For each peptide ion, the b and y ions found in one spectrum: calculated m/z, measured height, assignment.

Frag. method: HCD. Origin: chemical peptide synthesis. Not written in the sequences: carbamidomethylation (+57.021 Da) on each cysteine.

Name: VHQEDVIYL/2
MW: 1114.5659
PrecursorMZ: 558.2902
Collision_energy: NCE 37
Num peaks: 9
132.102 27 y_1+
237.135 45 b_2+
295.165 67 y_2+
305.135 2 b_5++
365.193 35 b_3+
494.236 12 b_4+
609.263 98 b_5+
708.331 100 b_6+
821.415 22 b_7+

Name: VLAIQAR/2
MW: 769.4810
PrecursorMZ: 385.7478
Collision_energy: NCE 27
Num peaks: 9
175.119 3 y_1+
213.160 17 b_2+
246.156 2 y_2+
284.197 4 b_3+
336.214 2 y_6++
374.215 9 y_3+
487.299 16 y_4+
558.336 100 y_5+
671.420 20 y_6+

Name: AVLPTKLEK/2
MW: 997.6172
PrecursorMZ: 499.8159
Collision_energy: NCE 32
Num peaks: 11
147.113 6 y_1+
171.113 54 b_2+
276.155 2 y_2+
284.197 6 b_3+
358.221 35 y_6++
389.239 6 y_3+
414.763 25 y_7++
517.334 5 y_4+
618.382 9 y_5+
715.435 100 y_6+
828.519 26 y_7+

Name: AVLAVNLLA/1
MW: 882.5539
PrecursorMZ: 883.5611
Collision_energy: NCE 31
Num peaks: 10
171.113 14 b_2+
203.139 4 y_2+
284.197 73 b_3+
355.234 100 b_4+
430.266 1 y_4+
454.302 28 b_5+
529.334 1 y_5+
568.345 27 b_6+
681.429 43 b_7+
794.513 3 b_8+